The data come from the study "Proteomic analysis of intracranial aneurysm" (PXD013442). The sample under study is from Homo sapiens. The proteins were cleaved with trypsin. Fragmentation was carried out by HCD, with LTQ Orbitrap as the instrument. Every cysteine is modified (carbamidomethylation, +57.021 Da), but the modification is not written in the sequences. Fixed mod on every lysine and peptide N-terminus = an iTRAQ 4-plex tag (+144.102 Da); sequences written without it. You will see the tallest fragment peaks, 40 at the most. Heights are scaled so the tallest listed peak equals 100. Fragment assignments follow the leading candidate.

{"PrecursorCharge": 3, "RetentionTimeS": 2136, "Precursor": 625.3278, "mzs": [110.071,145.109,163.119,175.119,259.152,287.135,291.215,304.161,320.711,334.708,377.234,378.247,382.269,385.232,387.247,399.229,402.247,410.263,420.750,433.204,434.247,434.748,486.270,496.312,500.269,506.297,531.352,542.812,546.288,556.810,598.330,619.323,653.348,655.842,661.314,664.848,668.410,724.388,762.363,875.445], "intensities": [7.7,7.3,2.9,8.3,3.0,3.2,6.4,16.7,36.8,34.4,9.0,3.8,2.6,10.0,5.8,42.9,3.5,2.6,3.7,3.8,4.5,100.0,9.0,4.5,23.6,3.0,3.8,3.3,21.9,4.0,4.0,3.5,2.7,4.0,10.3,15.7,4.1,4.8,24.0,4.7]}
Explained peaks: y1 175.119; y2 304.161; y3 433.204; y4 546.288; y5 661.314; y6 762.363; y7 875.445; b1 259.152; b2 531.352; b3 668.410; b3^2+ 334.708; b4^2+ 399.229; b5^2+ 434.748; b6^2+ 500.269; b7^2+ 556.810; b9^2+ 664.848; y2-17 287.135; b8-18^2+ 598.330; b9-18^2+ 655.842; prec-18^3+ 619.323; KH-28 internal 382.269; KH internal 410.263; imm(H) 110.071; whole tag 145.109
Candidates:
1) NKHEAMITDLEER, 0.99
Error: +0.4 ppm
Share of listed intensity explained: 76%
Bonds covered: 12 of 12
Source protein: Myosin-9 (MYH9, P35579)
Position in protein: 1023-1035